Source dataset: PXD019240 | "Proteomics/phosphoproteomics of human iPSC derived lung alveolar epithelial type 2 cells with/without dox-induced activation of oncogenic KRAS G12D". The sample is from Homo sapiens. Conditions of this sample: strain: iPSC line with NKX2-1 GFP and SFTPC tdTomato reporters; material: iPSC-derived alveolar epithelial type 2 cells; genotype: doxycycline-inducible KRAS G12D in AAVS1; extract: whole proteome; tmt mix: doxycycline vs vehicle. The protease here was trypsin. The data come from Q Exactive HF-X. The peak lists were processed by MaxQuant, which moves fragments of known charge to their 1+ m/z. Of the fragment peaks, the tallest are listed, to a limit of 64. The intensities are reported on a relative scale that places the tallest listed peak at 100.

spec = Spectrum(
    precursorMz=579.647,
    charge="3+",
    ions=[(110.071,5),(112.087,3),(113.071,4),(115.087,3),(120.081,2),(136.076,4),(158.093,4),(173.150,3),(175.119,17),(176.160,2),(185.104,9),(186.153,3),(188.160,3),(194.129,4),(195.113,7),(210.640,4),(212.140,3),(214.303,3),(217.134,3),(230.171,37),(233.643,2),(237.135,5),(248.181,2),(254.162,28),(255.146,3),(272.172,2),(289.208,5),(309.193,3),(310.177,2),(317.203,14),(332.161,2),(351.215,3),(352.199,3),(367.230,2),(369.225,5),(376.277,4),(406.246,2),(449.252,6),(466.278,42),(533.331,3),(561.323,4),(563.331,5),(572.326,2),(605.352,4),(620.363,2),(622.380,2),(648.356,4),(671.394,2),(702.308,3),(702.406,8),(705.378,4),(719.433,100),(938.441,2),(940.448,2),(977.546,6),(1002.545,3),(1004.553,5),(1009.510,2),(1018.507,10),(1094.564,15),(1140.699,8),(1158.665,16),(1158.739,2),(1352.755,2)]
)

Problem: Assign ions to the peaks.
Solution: y(1) (175.12), y(2) (272.17), y(3) (369.23), y(4) (466.28), y(4) 2+ (233.64), y(5) (622.38), y(6) (719.43), b(1) (317.20), b(3) (561.32), b(4) (648.36), b(5) (705.38), b(8) (1018.51), y(1)-NH3 (158.09), y(2)-H2O (254.16), y(2)-NH3 (255.15), y(3)-H2O (351.22), y(3)-NH3 (352.20), y(4)-NH3 (449.25), y(5)-NH3 (605.35), y(6)-NH3 (702.41), a(1) (289.21), a(3) (533.33), a(4) (620.36), internal PP (195.11), internal PFS (332.16), imm R-NH3 (112.09), imm F (120.08), whole tag (230.17)

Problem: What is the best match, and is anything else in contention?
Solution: (tmt)-SPFSGPTDPRPPPR
Estimated confidence: confident